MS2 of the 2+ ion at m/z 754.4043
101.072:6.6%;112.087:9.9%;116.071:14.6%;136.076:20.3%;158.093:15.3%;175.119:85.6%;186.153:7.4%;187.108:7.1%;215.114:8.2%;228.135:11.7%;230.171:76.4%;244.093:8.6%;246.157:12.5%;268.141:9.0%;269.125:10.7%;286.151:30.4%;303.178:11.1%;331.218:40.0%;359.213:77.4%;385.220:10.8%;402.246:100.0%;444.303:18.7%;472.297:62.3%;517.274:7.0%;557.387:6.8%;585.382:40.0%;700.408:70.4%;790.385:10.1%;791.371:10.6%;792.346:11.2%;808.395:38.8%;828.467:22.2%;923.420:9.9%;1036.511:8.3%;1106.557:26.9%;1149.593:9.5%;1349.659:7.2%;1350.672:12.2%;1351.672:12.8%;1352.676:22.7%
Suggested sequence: (tmt)-ELIDQYDVQR (0.99)
PTMs: a TMT 6/10/11-plex tag on the N-terminus | Elemental formula: C63[13C]4H107N16[15N]O22 | Calculated mass: 1506.7881 Da | Intensity explained: 86% | Backbone bonds with an ion: 9 of 9 | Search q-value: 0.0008 | Observed mass: 1506.794 Da
Annotation:
- 175.119: y(1)
- 303.178: y(2)
- 402.246: y(3)
- 517.274: y(4)
- 808.395: y(6)
- 923.420: y(7)
- 1036.511: y(8)
- 1149.593: y(9)
- 359.213: b(1)
- 472.297: b(2)
- 585.382: b(3)
- 700.408: b(4)
- 828.467: b(5)
- 1106.557: b(7)
- 158.093: y(1)-NH3
- 286.151: y(2)-NH3
- 385.220: y(3)-NH3
- 790.385: y(6)-H2O
- 791.371: y(6)-NH3
- 331.218: a(1)
- 444.303: a(2)
- 557.387: a(3)
- 228.135: VQ internal
- 244.093: DQ internal
- 101.072: Imm-Q
- 112.087: Imm-R-NH3
- 136.076: Imm-Y
- 230.171: intact tag

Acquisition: The sample is from Mus musculus. The digesting enzyme was trypsin. Acquisition details: instrument Q Exactive, fragmentation HCD.